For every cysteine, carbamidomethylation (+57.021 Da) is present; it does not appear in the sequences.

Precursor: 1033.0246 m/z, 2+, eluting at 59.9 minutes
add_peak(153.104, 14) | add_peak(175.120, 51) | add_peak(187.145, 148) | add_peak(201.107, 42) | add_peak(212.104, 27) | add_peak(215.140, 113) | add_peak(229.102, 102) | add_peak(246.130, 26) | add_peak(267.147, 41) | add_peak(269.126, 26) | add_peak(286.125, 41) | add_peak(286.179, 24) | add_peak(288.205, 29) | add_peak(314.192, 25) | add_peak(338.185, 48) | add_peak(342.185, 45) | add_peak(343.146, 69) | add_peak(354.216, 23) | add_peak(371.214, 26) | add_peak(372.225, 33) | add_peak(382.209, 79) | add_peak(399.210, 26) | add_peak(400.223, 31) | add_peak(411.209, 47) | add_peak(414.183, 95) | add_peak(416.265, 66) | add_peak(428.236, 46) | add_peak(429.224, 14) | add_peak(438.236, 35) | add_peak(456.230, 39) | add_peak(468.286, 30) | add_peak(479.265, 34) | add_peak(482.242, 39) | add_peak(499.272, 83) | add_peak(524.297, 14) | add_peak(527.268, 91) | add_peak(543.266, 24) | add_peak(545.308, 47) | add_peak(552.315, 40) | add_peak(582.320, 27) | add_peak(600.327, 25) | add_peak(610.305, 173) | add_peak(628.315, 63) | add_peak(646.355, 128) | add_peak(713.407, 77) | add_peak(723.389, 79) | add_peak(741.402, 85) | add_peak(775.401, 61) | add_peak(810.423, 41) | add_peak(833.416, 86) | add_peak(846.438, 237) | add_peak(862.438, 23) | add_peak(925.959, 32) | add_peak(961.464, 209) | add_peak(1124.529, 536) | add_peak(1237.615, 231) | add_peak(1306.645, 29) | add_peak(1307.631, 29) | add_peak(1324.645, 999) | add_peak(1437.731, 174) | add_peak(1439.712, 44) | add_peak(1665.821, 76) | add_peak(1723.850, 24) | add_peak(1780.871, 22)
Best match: TLAGGPMISIYDAETEQLR
How sure: 99%
Calculated monoisotopic mass: 2064.0198 Da | Precursor error: +7.2 ppm | Share of listed intensity explained: 81% | Backbone bonds with an ion: 15 of 18 | Stretches of unproven order: T1-L2, P6-M7
Ions assigned:
mz,ion
1324.645,y11+
1124.529,y9+
846.438,y7+
1237.615,y10+
961.464,y8+
1437.731,y12+
610.305,b7-H2O+
187.145,a2+
646.355,y5+
215.140,b2+
229.102,internal-PM
833.416,y14++
741.402,b8+
723.389,b8-H2O+
382.209,b5-H2O+
713.407,a8+
1665.821,y14+
343.146,internal-GGPM
416.265,y3+
628.315,b7+
775.401,y6+
175.120,y1+
545.308,y4+
342.185,internal-PMI
201.107,internal-PM-CO
810.423,b9-H2O+
286.125,internal-GPM
479.265,b6-H2O+
372.225,a5+
925.959,y17++
400.223,b5+
288.205,y2+
1307.631,y11-NH3+
1306.645,y11-H2O+
212.104,internal-GGP
399.210,internal-GPMI
286.179,b3+

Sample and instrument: The sample originates from Homo sapiens. Digestion enzyme: trypsin. For these spectra the fragmentation method was HCD.